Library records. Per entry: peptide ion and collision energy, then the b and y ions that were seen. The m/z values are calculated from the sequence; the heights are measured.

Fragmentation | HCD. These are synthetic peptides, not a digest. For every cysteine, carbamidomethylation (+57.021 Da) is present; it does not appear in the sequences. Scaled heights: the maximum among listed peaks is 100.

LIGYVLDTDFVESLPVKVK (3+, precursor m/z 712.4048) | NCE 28
mz = 147.113 rel = 4 ann = y1
mz = 227.175 rel = 22 ann = b2
mz = 246.181 rel = 2 ann = y2
mz = 284.197 rel = 7 ann = b3
mz = 374.276 rel = 2 ann = y3
mz = 447.260 rel = 3 ann = b4
mz = 546.329 rel = 3 ann = b5
mz = 570.397 rel = 14 ann = y5
mz = 573.350 rel = 2 ann = y10++
mz = 630.864 rel = 2 ann = y11++
mz = 681.387 rel = 5 ann = y12++
mz = 738.901 rel = 8 ann = y13++
mz = 770.513 rel = 6 ann = y7
mz = 795.443 rel = 28 ann = y14++
mz = 844.977 rel = 26 ann = y15++
mz = 899.556 rel = 11 ann = y8
mz = 926.509 rel = 8 ann = y16++
mz = 955.019 rel = 100 ann = y17++
mz = 990.514 rel = 4 ann = b9
mz = 998.624 rel = 4 ann = y9
mz = 1011.562 rel = 5 ann = y18++
mz = 1145.693 rel = 4 ann = y10
mz = 1260.720 rel = 3 ann = y11
mz = 1361.767 rel = 3 ann = y12
mz = 1476.794 rel = 5 ann = y13
mz = 1589.879 rel = 4 ann = y14

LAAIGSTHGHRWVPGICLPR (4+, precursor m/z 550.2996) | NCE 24
mz = 185.128 rel = 19 ann = b2
mz = 256.166 rel = 7 ann = b3
mz = 272.172 rel = 1 ann = y2
mz = 273.147 rel = 1 ann = y4++
mz = 369.250 rel = 1 ann = b4
mz = 385.256 rel = 1 ann = y3
mz = 406.726 rel = 4 ann = y7++
mz = 462.918 rel = 1 ann = b13+++
mz = 514.276 rel = 1 ann = b15+++
mz = 528.949 rel = 1 ann = y13+++
mz = 545.286 rel = 4 ann = y4
mz = 551.299 rel = 1 ann = b11++
mz = 551.971 rel = 1 ann = b16+++
mz = 562.632 rel = 1 ann = y14+++
mz = 591.642 rel = 1 ann = y15+++
mz = 610.650 rel = 20 ann = y16+++
mz = 627.350 rel = 1 ann = y10++
mz = 643.009 rel = 1 ann = b18+++
mz = 644.339 rel = 1 ann = b12++
mz = 648.344 rel = 19 ann = y17+++
mz = 658.370 rel = 1 ann = y5
mz = 672.023 rel = 100 ann = y18+++
mz = 693.873 rel = 2 ann = b13++
mz = 695.702 rel = 43 ann = y19+++
mz = 715.392 rel = 1 ann = y6
mz = 724.391 rel = 2 ann = y12++
mz = 770.910 rel = 3 ann = b15++
mz = 792.920 rel = 1 ann = y13++
mz = 812.445 rel = 5 ann = y7
mz = 827.452 rel = 1 ann = b16++
mz = 843.444 rel = 1 ann = y14++
mz = 886.960 rel = 1 ann = y15++
mz = 915.471 rel = 3 ann = y16++

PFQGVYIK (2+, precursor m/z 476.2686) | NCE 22
mz = 147.113 rel = 30 ann = y1
mz = 245.128 rel = 72 ann = b2
mz = 260.197 rel = 11 ann = y2
mz = 373.187 rel = 33 ann = b3
mz = 423.260 rel = 10 ann = y3
mz = 427.742 rel = 7 ann = y7++
mz = 522.329 rel = 4 ann = y4
mz = 529.277 rel = 11 ann = b5
mz = 579.350 rel = 50 ann = y5
mz = 692.340 rel = 14 ann = b6
mz = 707.409 rel = 100 ann = y6
mz = 805.424 rel = 14 ann = b7
mz = 854.477 rel = 64 ann = y7

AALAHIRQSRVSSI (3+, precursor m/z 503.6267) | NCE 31
mz = 110.071 rel = 1 ann = immonium H
mz = 132.102 rel = 2 ann = y1
mz = 143.081 rel = 11 ann = b2
mz = 219.134 rel = 1 ann = y2
mz = 256.166 rel = 8 ann = b3
mz = 327.203 rel = 1 ann = b4
mz = 367.227 rel = 1 ann = b7++
mz = 464.262 rel = 1 ann = b5
mz = 466.767 rel = 6 ann = y8++
mz = 523.309 rel = 10 ann = y9++
mz = 591.839 rel = 31 ann = y10++
mz = 627.357 rel = 81 ann = y11++
mz = 683.899 rel = 100 ann = y12++
mz = 689.389 rel = 2 ann = b13++
mz = 719.418 rel = 27 ann = y13++
mz = 776.426 rel = 2 ann = y7

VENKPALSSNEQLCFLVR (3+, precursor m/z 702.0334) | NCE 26
mz = 175.119 rel = 19 ann = y1
mz = 229.118 rel = 20 ann = b2
mz = 274.187 rel = 24 ann = y2
mz = 343.161 rel = 6 ann = b3
mz = 347.689 rel = 14 ann = y5++
mz = 387.271 rel = 19 ann = y3
mz = 404.231 rel = 9 ann = y6++
mz = 420.235 rel = 1 ann = b8++
mz = 468.260 rel = 4 ann = y7++
mz = 471.256 rel = 8 ann = b4
mz = 520.772 rel = 7 ann = b10++
mz = 532.781 rel = 2 ann = y8++
mz = 534.340 rel = 35 ann = y4
mz = 585.293 rel = 27 ann = b11++
mz = 589.803 rel = 2 ann = y9++
mz = 633.319 rel = 2 ann = y10++
mz = 639.346 rel = 7 ann = b6
mz = 649.323 rel = 24 ann = b12++
mz = 676.835 rel = 1 ann = y11++
mz = 694.370 rel = 100 ann = y5
mz = 705.865 rel = 10 ann = b13++
mz = 752.430 rel = 23 ann = b7
mz = 785.880 rel = 1 ann = b14++
mz = 807.455 rel = 74 ann = y6
mz = 817.422 rel = 13 ann = y14++
mz = 839.462 rel = 12 ann = b8
mz = 859.414 rel = 2 ann = b15++
mz = 926.494 rel = 11 ann = b9
mz = 935.513 rel = 39 ann = y7
mz = 938.491 rel = 14 ann = y16++
mz = 1003.012 rel = 4 ann = y17++
mz = 1040.537 rel = 10 ann = b10
mz = 1064.556 rel = 13 ann = y8
mz = 1169.580 rel = 10 ann = b11
mz = 1178.599 rel = 5 ann = y9
mz = 1265.631 rel = 2 ann = y10
mz = 1297.638 rel = 5 ann = b12
mz = 1410.722 rel = 1 ann = b13

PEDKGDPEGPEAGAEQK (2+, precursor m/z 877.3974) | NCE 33
mz = 147.113 rel = 4 ann = y1
mz = 227.103 rel = 13 ann = b2
mz = 275.171 rel = 11 ann = y2
mz = 342.130 rel = 22 ann = b3
mz = 404.214 rel = 5 ann = y3
mz = 470.225 rel = 19 ann = b4
mz = 475.251 rel = 4 ann = y4
mz = 527.246 rel = 10 ann = b5
mz = 532.273 rel = 17 ann = y5
mz = 556.765 rel = 1 ann = y11++
mz = 576.246 rel = 2 ann = b11++
mz = 603.310 rel = 16 ann = y6
mz = 611.765 rel = 1 ann = b12++
mz = 640.276 rel = 3 ann = b13++
mz = 642.273 rel = 92 ann = b6
mz = 675.794 rel = 3 ann = b14++
mz = 706.836 rel = 12 ann = y14++
mz = 732.352 rel = 2 ann = y7
mz = 739.326 rel = 1 ann = b7
mz = 740.315 rel = 6 ann = b15++
mz = 764.350 rel = 18 ann = y15++
mz = 804.345 rel = 6 ann = b16++
mz = 828.871 rel = 6 ann = y16++
mz = 829.405 rel = 15 ann = y8
mz = 868.368 rel = 27 ann = b8
mz = 886.427 rel = 32 ann = y9
mz = 925.390 rel = 9 ann = b9
mz = 1015.469 rel = 4 ann = y10
mz = 1112.522 rel = 100 ann = y11
mz = 1151.485 rel = 6 ann = b11
mz = 1222.522 rel = 5 ann = b12
mz = 1227.549 rel = 7 ann = y12
mz = 1279.544 rel = 2 ann = b13
mz = 1284.570 rel = 17 ann = y13
mz = 1350.581 rel = 4 ann = b14
mz = 1412.665 rel = 3 ann = y14
mz = 1479.623 rel = 6 ann = b15
mz = 1527.692 rel = 2 ann = y15

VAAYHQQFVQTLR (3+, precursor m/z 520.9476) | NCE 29
mz = 171.113 rel = 26 ann = b2
mz = 175.119 rel = 5 ann = y1
mz = 242.150 rel = 2 ann = b3
mz = 259.158 rel = 1 ann = y4++
mz = 288.203 rel = 2 ann = y2
mz = 308.692 rel = 1 ann = y5++
mz = 335.669 rel = 1 ann = b6++
mz = 382.227 rel = 1 ann = y6++
mz = 389.251 rel = 9 ann = y3
mz = 399.698 rel = 3 ann = b7++
mz = 473.233 rel = 2 ann = b8++
mz = 510.285 rel = 1 ann = y8++
mz = 517.309 rel = 28 ann = y4
mz = 522.767 rel = 1 ann = b9++
mz = 542.272 rel = 1 ann = b5
mz = 578.815 rel = 34 ann = y9++
mz = 616.378 rel = 14 ann = y5
mz = 660.346 rel = 15 ann = y10++
mz = 670.331 rel = 2 ann = b6
mz = 695.865 rel = 80 ann = y11++
mz = 731.383 rel = 100 ann = y12++
mz = 763.446 rel = 10 ann = y6
mz = 798.389 rel = 5 ann = b7
mz = 891.505 rel = 10 ann = y7
mz = 945.458 rel = 6 ann = b8
mz = 1019.563 rel = 13 ann = y8
mz = 1044.526 rel = 1 ann = b9
mz = 1156.622 rel = 2 ann = y9

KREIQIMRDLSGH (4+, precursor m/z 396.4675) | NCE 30
mz = 156.077 rel = 98 ann = y1
mz = 207.627 rel = 3 ann = b3++
mz = 213.098 rel = 17 ann = y2
mz = 264.169 rel = 10 ann = b4++
mz = 300.130 rel = 12 ann = y3
mz = 342.675 rel = 7 ann = y6++
mz = 384.740 rel = 3 ann = b6++
mz = 390.885 rel = 7 ann = b9+++
mz = 408.195 rel = 66 ann = y7++
mz = 413.214 rel = 8 ann = y4
mz = 414.246 rel = 8 ann = b3
mz = 457.591 rel = 4 ann = b11+++
mz = 464.737 rel = 100 ann = y8++
mz = 485.589 rel = 28 ann = y12+++
mz = 527.330 rel = 12 ann = b4
mz = 528.241 rel = 4 ann = y5
mz = 528.766 rel = 25 ann = y9++
mz = 585.308 rel = 3 ann = y10++
mz = 585.824 rel = 5 ann = b9++
mz = 655.389 rel = 4 ann = b5
mz = 815.383 rel = 5 ann = y7

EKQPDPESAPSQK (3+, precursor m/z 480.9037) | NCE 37
mz = 147.113 rel = 7 ann = y1
mz = 230.132 rel = 15 ann = y4++
mz = 258.145 rel = 21 ann = b2
mz = 265.650 rel = 1 ann = y5++
mz = 275.171 rel = 10 ann = y2
mz = 362.203 rel = 20 ann = y3
mz = 386.203 rel = 21 ann = b3
mz = 422.214 rel = 9 ann = y8++
mz = 459.256 rel = 100 ann = y4
mz = 483.256 rel = 1 ann = b4
mz = 530.293 rel = 14 ann = y5
mz = 598.283 rel = 8 ann = b5
mz = 617.325 rel = 45 ann = y6
mz = 695.336 rel = 1 ann = b6
mz = 746.368 rel = 12 ann = y7
mz = 824.378 rel = 1 ann = b7
mz = 843.421 rel = 12 ann = y8
mz = 911.411 rel = 1 ann = b8
mz = 958.448 rel = 1 ann = y9
mz = 1055.500 rel = 1 ann = y10

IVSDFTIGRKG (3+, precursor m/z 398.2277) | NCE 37
mz = 204.134 rel = 11 ann = y2
mz = 209.132 rel = 1 ann = y4++
mz = 213.160 rel = 10 ann = b2
mz = 265.674 rel = 4 ann = y5++
mz = 300.192 rel = 1 ann = b3
mz = 316.198 rel = 9 ann = y6++
mz = 360.235 rel = 5 ann = y3
mz = 389.732 rel = 8 ann = y7++
mz = 415.219 rel = 2 ann = b4
mz = 417.257 rel = 94 ann = y4
mz = 447.246 rel = 2 ann = y8++
mz = 490.762 rel = 4 ann = y9++
mz = 530.341 rel = 91 ann = y5
mz = 631.389 rel = 100 ann = y6
mz = 778.457 rel = 42 ann = y7
mz = 893.484 rel = 16 ann = y8
mz = 980.516 rel = 16 ann = y9